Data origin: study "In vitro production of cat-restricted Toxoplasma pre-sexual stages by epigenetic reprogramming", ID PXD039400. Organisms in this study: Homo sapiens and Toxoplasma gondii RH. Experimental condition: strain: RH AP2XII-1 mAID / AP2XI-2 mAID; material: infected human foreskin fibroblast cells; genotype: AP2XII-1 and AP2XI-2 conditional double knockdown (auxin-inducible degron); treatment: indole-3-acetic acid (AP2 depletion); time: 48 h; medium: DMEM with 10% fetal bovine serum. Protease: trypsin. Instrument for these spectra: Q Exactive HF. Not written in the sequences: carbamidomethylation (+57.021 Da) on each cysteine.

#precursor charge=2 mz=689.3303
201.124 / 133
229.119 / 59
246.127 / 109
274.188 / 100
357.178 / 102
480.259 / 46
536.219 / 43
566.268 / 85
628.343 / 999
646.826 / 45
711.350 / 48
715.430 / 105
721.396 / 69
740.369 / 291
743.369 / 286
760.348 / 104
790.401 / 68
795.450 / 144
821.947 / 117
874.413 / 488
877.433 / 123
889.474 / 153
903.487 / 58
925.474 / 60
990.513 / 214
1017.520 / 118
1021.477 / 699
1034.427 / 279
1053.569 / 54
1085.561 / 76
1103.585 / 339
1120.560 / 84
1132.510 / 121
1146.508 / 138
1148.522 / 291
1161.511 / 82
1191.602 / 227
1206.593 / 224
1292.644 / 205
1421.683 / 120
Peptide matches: {"DIQFMDPVAEGR": 0.99}
Modified residues: none
Elemental formula: C59H92N16O20S
Theoretical neutral mass: 1376.6395 Da
Precursor error: +4.8 ppm
Bond coverage: 6 of 11
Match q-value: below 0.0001
Protein match: Inner membrane complex protein IMC2A (BN1205_068950, B9Q8E3)
Species: Toxoplasma gondii
Measured neutral mass: 1376.646 Da
Fragment ions: 201.124: a2, 229.119: b2, 357.178: b3, 566.268: y10-18^2+, 628.343: y6, 743.369: y7, 874.413: y8, 1021.477: y9, 1132.510: y10-17, 1146.508: b10
Likely interfering peptide: EHGVPILISEIHPGQPADR (3+, m/z 689.03): 740.369: y7, 877.433: y8, 990.513: y9, 1206.593: y11